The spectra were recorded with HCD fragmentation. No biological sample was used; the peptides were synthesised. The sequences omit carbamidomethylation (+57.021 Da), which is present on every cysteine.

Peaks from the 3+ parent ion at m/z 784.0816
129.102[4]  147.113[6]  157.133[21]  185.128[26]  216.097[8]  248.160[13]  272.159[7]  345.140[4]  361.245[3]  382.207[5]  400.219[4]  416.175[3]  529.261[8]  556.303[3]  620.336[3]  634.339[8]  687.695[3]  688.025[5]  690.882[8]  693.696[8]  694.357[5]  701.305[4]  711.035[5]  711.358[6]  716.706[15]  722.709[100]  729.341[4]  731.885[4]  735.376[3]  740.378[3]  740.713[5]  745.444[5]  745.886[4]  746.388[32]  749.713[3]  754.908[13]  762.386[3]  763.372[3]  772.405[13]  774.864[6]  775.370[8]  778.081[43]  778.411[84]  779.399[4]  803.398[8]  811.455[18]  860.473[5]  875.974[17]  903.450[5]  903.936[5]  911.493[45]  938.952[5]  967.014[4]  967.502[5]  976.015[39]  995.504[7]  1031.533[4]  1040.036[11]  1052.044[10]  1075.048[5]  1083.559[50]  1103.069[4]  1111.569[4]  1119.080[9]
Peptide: LASQEAELQLRNHDAEALITK
Confidence: 0.99
Modified residues: none
Chemical formula: C100H168N30O35
Share of listed intensity explained: 86%
Observed mass: 2349.223 Da
Order taken from the database: N12-H13, A15-E16
Identified fragments: 129.10 y1-H2O; 147.11 y1; 157.13 a2; 185.13 b2; 216.10 SQ internal; 248.16 y2; 272.16 b3; 345.14 SQE internal; 361.25 y3; 382.21 b4-H2O; 400.22 b4; 416.18 ASQE internal; 529.26 b5; 620.34 b11^2; 634.34 y11^2; 690.88 y12^2; 693.70 y18^3; 722.71 y19^3; 729.34 b7; 745.44 y7; 745.89 b13^2; 746.39 y13-NH3^2; 754.91 y13^2; 778.08 parent-H2O^3; 778.41 parent-NH3^3; 803.40 b14^2; 811.46 y14^2; 860.47 y8; 875.97 y15^2; 903.45 b16^2; 911.49 y16^2; 938.95 b17^2; 967.01 y17-H2O^2; 967.50 y17-NH3^2; 976.02 y17^2; 995.50 b18^2; 1031.53 y18-NH3^2; 1040.04 y18^2; 1052.04 b19^2; 1075.05 y19-NH3^2; 1083.56 b10; 1111.57 y10; 1119.08 y20^2